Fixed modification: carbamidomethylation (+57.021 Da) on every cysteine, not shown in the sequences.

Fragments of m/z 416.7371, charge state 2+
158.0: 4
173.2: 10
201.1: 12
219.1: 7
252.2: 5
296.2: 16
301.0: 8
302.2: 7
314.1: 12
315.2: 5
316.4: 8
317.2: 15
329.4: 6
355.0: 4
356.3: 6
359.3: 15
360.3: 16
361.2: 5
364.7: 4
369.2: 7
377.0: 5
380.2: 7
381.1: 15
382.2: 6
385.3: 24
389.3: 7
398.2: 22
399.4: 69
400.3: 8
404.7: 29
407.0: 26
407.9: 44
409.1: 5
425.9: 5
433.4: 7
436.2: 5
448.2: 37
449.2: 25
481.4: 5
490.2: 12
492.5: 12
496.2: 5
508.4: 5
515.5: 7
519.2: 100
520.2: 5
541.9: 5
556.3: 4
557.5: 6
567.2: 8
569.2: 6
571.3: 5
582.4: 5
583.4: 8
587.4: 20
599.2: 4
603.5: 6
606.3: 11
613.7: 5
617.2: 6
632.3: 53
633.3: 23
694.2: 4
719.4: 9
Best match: LSIAWSR
Probability correct: 70%
Close rivals: LSLAWSR (confidence 30%)
Measured neutral mass: 831.460 Da
Fragment assignments (best match): y3 +WSR 448.2; y4 +A 519.2; y5 +I 632.3; y6 +S 719.4; y6^2 360.3; b2 +LS 201.1; b3 +I 314.1; b4 +A 385.3; b5 +W 571.3; b3-18 296.2; a2 173.2; precursor-18^2 407.9; y4 isotope 520.2; y5 isotope 633.3

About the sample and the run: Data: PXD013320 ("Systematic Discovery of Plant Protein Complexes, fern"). The sample was obtained from Ceratopteris richardii. Conditions of this sample: run type: fraction series; material: frond extract; extract: native extract, size exclusion chromatography. Digested with trypsin. Measurements were performed with Orbitrap Fusion as the instrument. The fragment scans are low resolution (about ±0.5 m/z).